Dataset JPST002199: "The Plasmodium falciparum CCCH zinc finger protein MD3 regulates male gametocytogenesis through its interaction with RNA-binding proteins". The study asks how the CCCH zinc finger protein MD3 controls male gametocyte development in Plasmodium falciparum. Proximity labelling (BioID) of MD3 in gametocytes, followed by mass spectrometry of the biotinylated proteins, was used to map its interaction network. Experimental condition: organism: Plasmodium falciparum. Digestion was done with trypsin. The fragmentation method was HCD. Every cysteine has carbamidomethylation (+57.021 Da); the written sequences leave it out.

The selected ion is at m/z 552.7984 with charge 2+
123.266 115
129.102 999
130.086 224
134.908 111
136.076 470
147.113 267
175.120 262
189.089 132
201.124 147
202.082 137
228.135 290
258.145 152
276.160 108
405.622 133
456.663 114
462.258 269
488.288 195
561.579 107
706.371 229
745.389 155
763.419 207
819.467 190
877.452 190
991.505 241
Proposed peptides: {"INNSTISVEK": 0.99}
Chemical formula: C46H81N13O18
Error: -0.0 ppm
Bonds covered: 6 of 9
Measured neutral mass: 1103.582 Da
Order not fixed by the main ion series: S4-I6, S7-V8
Peak annotations: 147.113 y1 | 276.160 y2 | 462.258 y4 | 763.419 y7 | 877.452 y8 | 991.505 y9 | 228.135 b2 | 129.102 y1-H2O | 130.086 y1-NH3 | 258.145 y2-H2O